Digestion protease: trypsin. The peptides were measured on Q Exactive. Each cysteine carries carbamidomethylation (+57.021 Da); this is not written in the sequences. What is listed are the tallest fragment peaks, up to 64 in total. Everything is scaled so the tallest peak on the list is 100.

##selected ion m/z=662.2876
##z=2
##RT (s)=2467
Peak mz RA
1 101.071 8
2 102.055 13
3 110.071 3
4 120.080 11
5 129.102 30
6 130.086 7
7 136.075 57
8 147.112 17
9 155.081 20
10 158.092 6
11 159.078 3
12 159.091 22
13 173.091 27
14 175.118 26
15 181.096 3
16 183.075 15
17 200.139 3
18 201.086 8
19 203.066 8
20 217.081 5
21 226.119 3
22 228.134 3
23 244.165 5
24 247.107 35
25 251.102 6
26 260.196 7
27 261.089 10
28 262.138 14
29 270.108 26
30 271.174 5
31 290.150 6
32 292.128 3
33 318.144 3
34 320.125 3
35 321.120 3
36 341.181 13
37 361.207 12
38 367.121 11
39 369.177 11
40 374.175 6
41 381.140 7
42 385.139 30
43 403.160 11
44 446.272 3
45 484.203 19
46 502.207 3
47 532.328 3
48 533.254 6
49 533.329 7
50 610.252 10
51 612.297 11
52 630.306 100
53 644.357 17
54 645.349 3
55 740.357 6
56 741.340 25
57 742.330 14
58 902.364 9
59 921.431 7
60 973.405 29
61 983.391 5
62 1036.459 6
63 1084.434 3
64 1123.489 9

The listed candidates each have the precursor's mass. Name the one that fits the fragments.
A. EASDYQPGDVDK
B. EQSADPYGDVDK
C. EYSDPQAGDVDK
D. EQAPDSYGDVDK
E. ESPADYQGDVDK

The answer is EASDYQPGDVDK, option A.

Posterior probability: 99%
Fragment assignments: 147.11 is y1+ | 262.14 is y2+ | 361.21 is y3+ | 533.25 is y5+ | 630.31 is y6+ | 921.43 is y8+ | 1036.46 is y9+ | 1123.49 is y10+ | 201.09 is b2+ | 129.10 is y1-H2O+ | 130.09 is y1-NH3+ | 612.30 is y6-H2O+ | 740.36 is y7-H2O+ | 741.34 is y7-NH3+ | 183.08 is b2-H2O+ | 270.11 is b3-H2O+ | 102.06 is a1+ | 173.09 is a2+ | 155.08 is int. PG | 203.07 is int. SD | 226.12 is int. QP | 292.13 is int. YQ | 369.18 is int. PGDV | 484.20 is int. PGDVD | 101.07 is Imm-Q | 136.08 is Imm-Y